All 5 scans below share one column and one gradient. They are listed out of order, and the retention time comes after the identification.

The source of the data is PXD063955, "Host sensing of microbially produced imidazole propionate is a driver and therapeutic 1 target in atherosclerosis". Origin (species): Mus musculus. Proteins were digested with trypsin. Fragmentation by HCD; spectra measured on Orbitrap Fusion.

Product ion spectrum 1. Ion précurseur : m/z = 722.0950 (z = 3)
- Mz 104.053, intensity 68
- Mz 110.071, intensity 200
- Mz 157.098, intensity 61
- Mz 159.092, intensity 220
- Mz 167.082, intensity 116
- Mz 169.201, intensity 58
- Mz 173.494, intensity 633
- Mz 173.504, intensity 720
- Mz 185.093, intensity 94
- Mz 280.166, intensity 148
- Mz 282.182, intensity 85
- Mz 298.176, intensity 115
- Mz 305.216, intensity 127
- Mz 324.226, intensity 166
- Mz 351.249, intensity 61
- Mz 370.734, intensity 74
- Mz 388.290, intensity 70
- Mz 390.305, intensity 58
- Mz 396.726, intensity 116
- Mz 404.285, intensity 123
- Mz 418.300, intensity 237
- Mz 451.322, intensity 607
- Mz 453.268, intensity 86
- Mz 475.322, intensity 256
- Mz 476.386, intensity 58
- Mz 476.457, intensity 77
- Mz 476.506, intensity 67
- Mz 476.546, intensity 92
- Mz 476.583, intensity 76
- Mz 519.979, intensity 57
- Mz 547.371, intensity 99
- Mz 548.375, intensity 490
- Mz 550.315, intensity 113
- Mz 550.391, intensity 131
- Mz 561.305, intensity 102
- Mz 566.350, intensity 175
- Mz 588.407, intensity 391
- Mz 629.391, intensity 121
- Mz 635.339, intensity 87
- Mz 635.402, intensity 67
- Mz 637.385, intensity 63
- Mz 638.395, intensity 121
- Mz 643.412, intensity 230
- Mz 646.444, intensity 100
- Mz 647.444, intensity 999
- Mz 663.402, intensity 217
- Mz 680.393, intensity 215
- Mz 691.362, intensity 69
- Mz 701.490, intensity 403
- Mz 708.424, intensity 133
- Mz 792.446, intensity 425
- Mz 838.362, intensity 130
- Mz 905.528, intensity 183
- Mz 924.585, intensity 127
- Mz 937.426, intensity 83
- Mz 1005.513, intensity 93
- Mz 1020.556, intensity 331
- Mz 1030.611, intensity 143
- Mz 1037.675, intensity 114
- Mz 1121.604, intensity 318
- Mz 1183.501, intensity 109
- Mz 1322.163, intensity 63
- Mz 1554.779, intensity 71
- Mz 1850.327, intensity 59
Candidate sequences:
- (tmtpro)-STGLELDTPSLVPVK(tmtpro) 99%
Fragment ions:
- Mz 104.053, intensity 68, label ?
- Mz 110.071, intensity 200, label ?
- Mz 157.098, intensity 61, label ?
- Mz 159.092, intensity 220, label ?
- Mz 167.082, intensity 116, label ?
- Mz 169.201, intensity 58, label ?
- Mz 173.494, intensity 633, label ?
- Mz 173.504, intensity 720, label ?
- Mz 185.093, intensity 94, label ?
- Mz 280.166, intensity 148, label int. PSL-H2O
- Mz 282.182, intensity 85, label ?
- Mz 298.176, intensity 115, label int. PSL
- Mz 305.216, intensity 127, label cleaved tag
- Mz 324.226, intensity 166, label y3²⁺
- Mz 351.249, intensity 61, label ?
- Mz 370.734, intensity 74, label ?
- Mz 388.290, intensity 70, label ?
- Mz 390.305, intensity 58, label ?
- Mz 396.726, intensity 116, label ?
- Mz 404.285, intensity 123, label ?
- Mz 418.300, intensity 237, label ?
- Mz 451.322, intensity 607, label y1
- Mz 453.268, intensity 86, label ?
- Mz 475.322, intensity 256, label ?
- Mz 476.386, intensity 58, label ?
- Mz 476.457, intensity 77, label ?
- Mz 476.506, intensity 67, label ?
- Mz 476.546, intensity 92, label ?
- Mz 476.583, intensity 76, label ?
- Mz 519.979, intensity 57, label ?
- Mz 547.371, intensity 99, label ?
- Mz 548.375, intensity 490, label ?
- Mz 550.315, intensity 113, label b3
- Mz 550.391, intensity 131, label y2
- Mz 561.305, intensity 102, label ?
- Mz 566.350, intensity 175, label ?
- Mz 588.407, intensity 391, label ?
- Mz 629.391, intensity 121, label ?
- Mz 635.339, intensity 87, label ?
- Mz 635.402, intensity 67, label ?
- Mz 637.385, intensity 63, label ?
- Mz 638.395, intensity 121, label ?
- Mz 643.412, intensity 230, label ?
- Mz 646.444, intensity 100, label ?
- Mz 647.444, intensity 999, label y3
- Mz 663.402, intensity 217, label b4
- Mz 680.393, intensity 215, label ?
- Mz 691.362, intensity 69, label ?
- Mz 701.490, intensity 403, label ?
- Mz 708.424, intensity 133, label ?
- Mz 792.446, intensity 425, label b5
- Mz 838.362, intensity 130, label ?
- Mz 905.528, intensity 183, label b6
- Mz 924.585, intensity 127, label ?
- Mz 937.426, intensity 83, label ?
- Mz 1005.513, intensity 93, label ?
- Mz 1020.556, intensity 331, label b7
- Mz 1030.611, intensity 143, label ?
- Mz 1037.675, intensity 114, label ?
- Mz 1121.604, intensity 318, label b8
- Mz 1183.501, intensity 109, label ?
- Mz 1322.163, intensity 63, label ?
- Mz 1554.779, intensity 71, label ?
- Mz 1850.327, intensity 59, label ?
Probably co-isolated: (tmtpro)-VAILVDDMADTC(cam)GTIC(cam)HAADK(tmtpro), 4+, precursor 721.87. Ions: b2 at 475.322, y2 at 566.350, b3 at 588.407, y3 at 637.385, b4 at 701.490, y4 at 708.424, y6 at 1005.513, b7 at 1030.611
RT: 233.7 min

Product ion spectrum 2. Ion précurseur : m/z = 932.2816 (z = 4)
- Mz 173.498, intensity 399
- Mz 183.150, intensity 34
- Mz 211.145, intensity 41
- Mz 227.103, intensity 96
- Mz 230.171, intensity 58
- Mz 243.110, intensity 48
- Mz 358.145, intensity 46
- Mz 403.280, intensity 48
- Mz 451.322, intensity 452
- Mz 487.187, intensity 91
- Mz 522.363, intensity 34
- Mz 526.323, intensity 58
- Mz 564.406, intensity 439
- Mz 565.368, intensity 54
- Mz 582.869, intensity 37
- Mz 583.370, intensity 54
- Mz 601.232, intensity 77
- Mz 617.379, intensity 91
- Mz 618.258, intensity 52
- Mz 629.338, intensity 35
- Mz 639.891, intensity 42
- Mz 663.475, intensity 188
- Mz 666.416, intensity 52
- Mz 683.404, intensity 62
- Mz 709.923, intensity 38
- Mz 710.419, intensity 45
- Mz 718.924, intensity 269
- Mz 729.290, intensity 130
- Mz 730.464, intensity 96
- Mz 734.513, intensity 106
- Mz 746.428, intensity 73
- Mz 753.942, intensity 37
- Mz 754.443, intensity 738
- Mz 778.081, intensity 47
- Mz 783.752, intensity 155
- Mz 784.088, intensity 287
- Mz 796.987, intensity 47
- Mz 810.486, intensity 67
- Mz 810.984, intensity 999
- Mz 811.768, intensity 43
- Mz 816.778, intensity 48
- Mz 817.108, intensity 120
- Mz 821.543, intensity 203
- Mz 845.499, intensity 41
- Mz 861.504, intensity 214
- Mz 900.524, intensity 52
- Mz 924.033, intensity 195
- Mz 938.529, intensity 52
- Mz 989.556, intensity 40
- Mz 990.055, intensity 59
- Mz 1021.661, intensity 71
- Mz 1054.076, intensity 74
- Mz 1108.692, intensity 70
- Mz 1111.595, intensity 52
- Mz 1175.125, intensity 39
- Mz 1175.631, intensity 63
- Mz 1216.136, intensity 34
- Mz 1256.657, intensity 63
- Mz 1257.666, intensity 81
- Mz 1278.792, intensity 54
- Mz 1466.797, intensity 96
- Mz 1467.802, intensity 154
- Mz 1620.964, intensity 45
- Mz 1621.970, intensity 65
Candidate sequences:
- (tmtpro)-K(tmtpro)GEQINSAALPEMENQVAVSSLSAVIK(tmtpro) 99%
Fragment ions:
- Mz 173.498, intensity 399, label ?
- Mz 183.150, intensity 34, label int. LP-CO
- Mz 211.145, intensity 41, label int. LP
- Mz 227.103, intensity 96, label int. PE
- Mz 230.171, intensity 58, label ?
- Mz 243.110, intensity 48, label int. NQ
- Mz 358.145, intensity 46, label int. PEM
- Mz 403.280, intensity 48, label ?
- Mz 451.322, intensity 452, label y1
- Mz 487.187, intensity 91, label int. PEME
- Mz 522.363, intensity 34, label ?
- Mz 526.323, intensity 58, label b4²⁺
- Mz 564.406, intensity 439, label y2
- Mz 565.368, intensity 54, label ?
- Mz 582.869, intensity 37, label b5²⁺
- Mz 583.370, intensity 54, label ?
- Mz 601.232, intensity 77, label int. PEMEN
- Mz 617.379, intensity 91, label ?
- Mz 618.258, intensity 52, label ?
- Mz 629.338, intensity 35, label ?
- Mz 639.891, intensity 42, label b6²⁺
- Mz 663.475, intensity 188, label y3
- Mz 666.416, intensity 52, label ?
- Mz 683.404, intensity 62, label b7²⁺
- Mz 709.923, intensity 38, label b8-H2O²⁺
- Mz 710.419, intensity 45, label b8-H2O²⁺ 13C
- Mz 718.924, intensity 269, label b8²⁺
- Mz 729.290, intensity 130, label int. PEMENQ
- Mz 730.464, intensity 96, label ?
- Mz 734.513, intensity 106, label y4
- Mz 746.428, intensity 73, label ?
- Mz 753.942, intensity 37, label ?
- Mz 754.443, intensity 738, label b9²⁺
- Mz 778.081, intensity 47, label ?
- Mz 783.752, intensity 155, label ?
- Mz 784.088, intensity 287, label ?
- Mz 796.987, intensity 47, label ?
- Mz 810.486, intensity 67, label y13²⁺
- Mz 810.984, intensity 999, label b10²⁺
- Mz 811.768, intensity 43, label ?
- Mz 816.778, intensity 48, label ?
- Mz 817.108, intensity 120, label ?
- Mz 821.543, intensity 203, label y5
- Mz 845.499, intensity 41, label ?
- Mz 861.504, intensity 214, label ?
- Mz 900.524, intensity 52, label ?
- Mz 924.033, intensity 195, label b12²⁺
- Mz 938.529, intensity 52, label ?
- Mz 989.556, intensity 40, label b13²⁺
- Mz 990.055, intensity 59, label b13²⁺ 13C
- Mz 1021.661, intensity 71, label y7
- Mz 1054.076, intensity 74, label b14²⁺
- Mz 1108.692, intensity 70, label y8
- Mz 1111.595, intensity 52, label ?
- Mz 1175.125, intensity 39, label b16²⁺
- Mz 1175.631, intensity 63, label b16²⁺ 13C
- Mz 1216.136, intensity 34, label b17-NH3²⁺
- Mz 1256.657, intensity 63, label ?
- Mz 1257.666, intensity 81, label ?
- Mz 1278.792, intensity 54, label y10
- Mz 1466.797, intensity 96, label y25²⁺
- Mz 1467.802, intensity 154, label ?
- Mz 1620.964, intensity 45, label b10
- Mz 1621.970, intensity 65, label b10 13C
RT: 257.9 min

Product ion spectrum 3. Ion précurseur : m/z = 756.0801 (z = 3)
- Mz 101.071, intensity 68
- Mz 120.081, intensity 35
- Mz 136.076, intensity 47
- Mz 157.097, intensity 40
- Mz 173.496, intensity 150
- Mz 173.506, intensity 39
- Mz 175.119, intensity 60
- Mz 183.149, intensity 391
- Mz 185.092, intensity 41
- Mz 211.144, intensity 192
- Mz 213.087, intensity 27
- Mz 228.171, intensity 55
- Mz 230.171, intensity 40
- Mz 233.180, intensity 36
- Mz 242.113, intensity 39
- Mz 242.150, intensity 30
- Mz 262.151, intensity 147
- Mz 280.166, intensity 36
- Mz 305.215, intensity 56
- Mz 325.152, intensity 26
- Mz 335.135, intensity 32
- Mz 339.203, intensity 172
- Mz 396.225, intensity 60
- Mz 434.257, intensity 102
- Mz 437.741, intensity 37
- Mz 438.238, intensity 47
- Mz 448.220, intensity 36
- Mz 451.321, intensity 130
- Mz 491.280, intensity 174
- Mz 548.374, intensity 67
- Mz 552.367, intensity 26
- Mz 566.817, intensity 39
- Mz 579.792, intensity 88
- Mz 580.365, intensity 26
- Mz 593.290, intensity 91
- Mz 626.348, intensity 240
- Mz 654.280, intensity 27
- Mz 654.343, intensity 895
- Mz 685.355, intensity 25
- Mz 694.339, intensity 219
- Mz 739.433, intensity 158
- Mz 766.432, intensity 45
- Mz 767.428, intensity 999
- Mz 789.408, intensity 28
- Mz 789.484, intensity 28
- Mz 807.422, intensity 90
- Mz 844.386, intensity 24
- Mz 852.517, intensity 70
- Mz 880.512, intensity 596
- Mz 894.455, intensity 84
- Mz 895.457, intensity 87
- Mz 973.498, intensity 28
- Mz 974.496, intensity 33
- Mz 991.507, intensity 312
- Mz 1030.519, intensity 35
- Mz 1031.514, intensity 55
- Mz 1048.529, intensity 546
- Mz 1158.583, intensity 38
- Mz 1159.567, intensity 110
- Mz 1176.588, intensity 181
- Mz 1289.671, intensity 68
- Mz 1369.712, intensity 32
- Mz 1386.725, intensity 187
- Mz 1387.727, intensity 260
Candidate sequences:
- (tmtpro)-EGYIIPLQGPSLTTTESR 99%
Fragment ions:
- Mz 101.071, intensity 68, label Imm-Q
- Mz 120.081, intensity 35, label ?
- Mz 136.076, intensity 47, label Imm-Y
- Mz 157.097, intensity 40, label int. PS-CO
- Mz 173.496, intensity 150, label ?
- Mz 173.506, intensity 39, label ?
- Mz 175.119, intensity 60, label y1
- Mz 183.149, intensity 391, label int. IP-CO
- Mz 185.092, intensity 41, label int. PS
- Mz 211.144, intensity 192, label int. IP
- Mz 213.087, intensity 27, label ?
- Mz 228.171, intensity 55, label ?
- Mz 230.171, intensity 40, label ?
- Mz 233.180, intensity 36, label ?
- Mz 242.113, intensity 39, label int. GPS
- Mz 242.150, intensity 30, label int. LQ
- Mz 262.151, intensity 147, label y2
- Mz 280.166, intensity 36, label ?
- Mz 305.215, intensity 56, label cleaved tag
- Mz 325.152, intensity 26, label ?
- Mz 335.135, intensity 32, label ?
- Mz 339.203, intensity 172, label int. PLQ
- Mz 396.225, intensity 60, label int. PLQG
- Mz 434.257, intensity 102, label b1
- Mz 437.741, intensity 37, label ?
- Mz 438.238, intensity 47, label ?
- Mz 448.220, intensity 36, label ?
- Mz 451.321, intensity 130, label ?
- Mz 491.280, intensity 174, label b2
- Mz 548.374, intensity 67, label ?
- Mz 552.367, intensity 26, label ?
- Mz 566.817, intensity 39, label ?
- Mz 579.792, intensity 88, label y11-H2O²⁺
- Mz 580.365, intensity 26, label ?
- Mz 593.290, intensity 91, label y5
- Mz 626.348, intensity 240, label a3
- Mz 654.280, intensity 27, label ?
- Mz 654.343, intensity 895, label b3
- Mz 685.355, intensity 25, label y13-NH3²⁺
- Mz 694.339, intensity 219, label y6
- Mz 739.433, intensity 158, label a4
- Mz 766.432, intensity 45, label ?
- Mz 767.428, intensity 999, label b4
- Mz 789.408, intensity 28, label y7-H2O
- Mz 789.484, intensity 28, label ?
- Mz 807.422, intensity 90, label y7
- Mz 844.386, intensity 24, label ?
- Mz 852.517, intensity 70, label a5
- Mz 880.512, intensity 596, label b5
- Mz 894.455, intensity 84, label y8
- Mz 895.457, intensity 87, label y8 13C
- Mz 973.498, intensity 28, label y9-H2O
- Mz 974.496, intensity 33, label y9-H2O 13C
- Mz 991.507, intensity 312, label y9
- Mz 1030.519, intensity 35, label y10-H2O
- Mz 1031.514, intensity 55, label ?
- Mz 1048.529, intensity 546, label y10
- Mz 1158.583, intensity 38, label y11-H2O
- Mz 1159.567, intensity 110, label y11-NH3
- Mz 1176.588, intensity 181, label y11
- Mz 1289.671, intensity 68, label y12
- Mz 1369.712, intensity 32, label ?
- Mz 1386.725, intensity 187, label y13
- Mz 1387.727, intensity 260, label y13 13C
RT: 214.2 min

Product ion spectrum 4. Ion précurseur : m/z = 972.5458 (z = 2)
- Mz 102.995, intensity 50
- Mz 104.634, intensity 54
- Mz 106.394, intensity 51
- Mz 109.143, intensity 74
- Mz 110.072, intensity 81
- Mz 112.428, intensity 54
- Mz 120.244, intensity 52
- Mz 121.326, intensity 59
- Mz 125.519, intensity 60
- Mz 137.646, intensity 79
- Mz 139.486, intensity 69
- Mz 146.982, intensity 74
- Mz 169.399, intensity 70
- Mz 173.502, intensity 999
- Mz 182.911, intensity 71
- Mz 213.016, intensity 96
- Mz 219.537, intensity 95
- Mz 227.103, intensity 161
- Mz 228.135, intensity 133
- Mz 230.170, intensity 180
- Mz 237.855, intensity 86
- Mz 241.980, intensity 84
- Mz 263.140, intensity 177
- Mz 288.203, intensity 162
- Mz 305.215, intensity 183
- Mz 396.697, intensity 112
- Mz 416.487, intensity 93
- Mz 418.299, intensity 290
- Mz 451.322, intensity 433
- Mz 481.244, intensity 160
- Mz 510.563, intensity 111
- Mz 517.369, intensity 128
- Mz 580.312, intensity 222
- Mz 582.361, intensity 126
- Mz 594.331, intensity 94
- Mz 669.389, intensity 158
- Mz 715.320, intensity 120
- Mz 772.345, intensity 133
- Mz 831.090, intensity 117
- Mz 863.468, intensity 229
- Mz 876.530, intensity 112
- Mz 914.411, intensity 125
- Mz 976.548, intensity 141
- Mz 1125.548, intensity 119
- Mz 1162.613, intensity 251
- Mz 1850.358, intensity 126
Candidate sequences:
- (tmtpro)-LVC(cam)ADIADISMK(tmtpro) 99%
Fragment ions:
- Mz 102.995, intensity 50, label ?
- Mz 104.634, intensity 54, label ?
- Mz 106.394, intensity 51, label ?
- Mz 109.143, intensity 74, label ?
- Mz 110.072, intensity 81, label ?
- Mz 112.428, intensity 54, label ?
- Mz 120.244, intensity 52, label ?
- Mz 121.326, intensity 59, label ?
- Mz 125.519, intensity 60, label ?
- Mz 137.646, intensity 79, label ?
- Mz 139.486, intensity 69, label ?
- Mz 146.982, intensity 74, label ?
- Mz 169.399, intensity 70, label ?
- Mz 173.502, intensity 999, label ?
- Mz 182.911, intensity 71, label ?
- Mz 213.016, intensity 96, label ?
- Mz 219.537, intensity 95, label ?
- Mz 227.103, intensity 161, label ?
- Mz 228.135, intensity 133, label ?
- Mz 230.170, intensity 180, label ?
- Mz 237.855, intensity 86, label ?
- Mz 241.980, intensity 84, label ?
- Mz 263.140, intensity 177, label ?
- Mz 288.203, intensity 162, label ?
- Mz 305.215, intensity 183, label cleaved tag
- Mz 396.697, intensity 112, label ?
- Mz 416.487, intensity 93, label ?
- Mz 418.299, intensity 290, label b1
- Mz 451.322, intensity 433, label y1
- Mz 481.244, intensity 160, label ?
- Mz 510.563, intensity 111, label ?
- Mz 517.369, intensity 128, label b2
- Mz 580.312, intensity 222, label ?
- Mz 582.361, intensity 126, label y2
- Mz 594.331, intensity 94, label ?
- Mz 669.389, intensity 158, label y3
- Mz 715.320, intensity 120, label ?
- Mz 772.345, intensity 133, label ?
- Mz 831.090, intensity 117, label ?
- Mz 863.468, intensity 229, label b5
- Mz 876.530, intensity 112, label ?
- Mz 914.411, intensity 125, label ?
- Mz 976.548, intensity 141, label b6
- Mz 1125.548, intensity 119, label ?
- Mz 1162.613, intensity 251, label b8
- Mz 1850.358, intensity 126, label ?
RT: 232.0 min

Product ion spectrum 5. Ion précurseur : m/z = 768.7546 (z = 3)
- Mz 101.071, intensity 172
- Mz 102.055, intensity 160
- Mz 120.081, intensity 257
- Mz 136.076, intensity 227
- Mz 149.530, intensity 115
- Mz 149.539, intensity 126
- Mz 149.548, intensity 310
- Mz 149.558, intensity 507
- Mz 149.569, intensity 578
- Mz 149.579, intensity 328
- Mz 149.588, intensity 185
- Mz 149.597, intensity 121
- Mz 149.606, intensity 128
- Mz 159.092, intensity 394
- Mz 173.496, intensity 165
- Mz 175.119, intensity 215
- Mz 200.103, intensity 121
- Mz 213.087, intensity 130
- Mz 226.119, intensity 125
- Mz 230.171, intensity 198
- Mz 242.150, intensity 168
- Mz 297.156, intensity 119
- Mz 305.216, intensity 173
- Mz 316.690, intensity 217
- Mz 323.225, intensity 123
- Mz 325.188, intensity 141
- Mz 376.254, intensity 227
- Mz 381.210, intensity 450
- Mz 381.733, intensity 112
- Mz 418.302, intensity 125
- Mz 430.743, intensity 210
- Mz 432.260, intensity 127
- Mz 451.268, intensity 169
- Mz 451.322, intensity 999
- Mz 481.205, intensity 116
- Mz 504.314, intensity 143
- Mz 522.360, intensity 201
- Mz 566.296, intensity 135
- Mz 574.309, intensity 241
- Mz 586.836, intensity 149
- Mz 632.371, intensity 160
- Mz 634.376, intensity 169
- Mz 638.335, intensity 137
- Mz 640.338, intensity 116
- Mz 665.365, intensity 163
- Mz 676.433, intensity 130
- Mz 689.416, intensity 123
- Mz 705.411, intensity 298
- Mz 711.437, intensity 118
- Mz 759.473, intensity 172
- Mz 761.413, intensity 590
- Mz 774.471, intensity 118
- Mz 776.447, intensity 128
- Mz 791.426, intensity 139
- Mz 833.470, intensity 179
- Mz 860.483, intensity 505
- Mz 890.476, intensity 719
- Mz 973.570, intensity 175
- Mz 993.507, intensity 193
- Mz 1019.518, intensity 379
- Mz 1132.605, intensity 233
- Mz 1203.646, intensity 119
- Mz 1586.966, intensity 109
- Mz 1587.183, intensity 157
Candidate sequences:
- (tmtpro)-AQQEVLQALEPQVDYLR 99%
Fragment ions:
- Mz 101.071, intensity 172, label Imm-Q
- Mz 102.055, intensity 160, label Imm-E
- Mz 120.081, intensity 257, label ?
- Mz 136.076, intensity 227, label Imm-Y
- Mz 149.530, intensity 115, label ?
- Mz 149.539, intensity 126, label ?
- Mz 149.548, intensity 310, label ?
- Mz 149.558, intensity 507, label ?
- Mz 149.569, intensity 578, label ?
- Mz 149.579, intensity 328, label ?
- Mz 149.588, intensity 185, label ?
- Mz 149.597, intensity 121, label ?
- Mz 149.606, intensity 128, label ?
- Mz 159.092, intensity 394, label ?
- Mz 173.496, intensity 165, label ?
- Mz 175.119, intensity 215, label y1
- Mz 200.103, intensity 121, label ?
- Mz 213.087, intensity 130, label ?
- Mz 226.119, intensity 125, label ?
- Mz 230.171, intensity 198, label ?
- Mz 242.150, intensity 168, label ?
- Mz 297.156, intensity 119, label ?
- Mz 305.216, intensity 173, label cleaved tag
- Mz 316.690, intensity 217, label ?
- Mz 323.225, intensity 123, label ?
- Mz 325.188, intensity 141, label int. PQV
- Mz 376.254, intensity 227, label b1
- Mz 381.210, intensity 450, label ?
- Mz 381.733, intensity 112, label ?
- Mz 418.302, intensity 125, label ?
- Mz 430.743, intensity 210, label ?
- Mz 432.260, intensity 127, label ?
- Mz 451.268, intensity 169, label y3
- Mz 451.322, intensity 999, label ?
- Mz 481.205, intensity 116, label ?
- Mz 504.314, intensity 143, label b2
- Mz 522.360, intensity 201, label ?
- Mz 566.296, intensity 135, label y4
- Mz 574.309, intensity 241, label ?
- Mz 586.836, intensity 149, label ?
- Mz 632.371, intensity 160, label b3
- Mz 634.376, intensity 169, label ?
- Mz 638.335, intensity 137, label ?
- Mz 640.338, intensity 116, label ?
- Mz 665.365, intensity 163, label y5
- Mz 676.433, intensity 130, label ?
- Mz 689.416, intensity 123, label ?
- Mz 705.411, intensity 298, label ?
- Mz 711.437, intensity 118, label ?
- Mz 759.473, intensity 172, label ?
- Mz 761.413, intensity 590, label b4
- Mz 774.471, intensity 118, label ?
- Mz 776.447, intensity 128, label ?
- Mz 791.426, intensity 139, label ?
- Mz 833.470, intensity 179, label ?
- Mz 860.483, intensity 505, label b5
- Mz 890.476, intensity 719, label y7
- Mz 973.570, intensity 175, label b6
- Mz 993.507, intensity 193, label ?
- Mz 1019.518, intensity 379, label y8
- Mz 1132.605, intensity 233, label y9
- Mz 1203.646, intensity 119, label y10
- Mz 1586.966, intensity 109, label ?
- Mz 1587.183, intensity 157, label ?
Probably co-isolated: (tmtpro)-ESLAQTSSSITESLMGISR, 3+, precursor 767.74. Ions: y4 at 432.260, b3 at 634.376, b4 at 705.411, b5 at 833.470, y9 at 993.507
RT: 252.7 min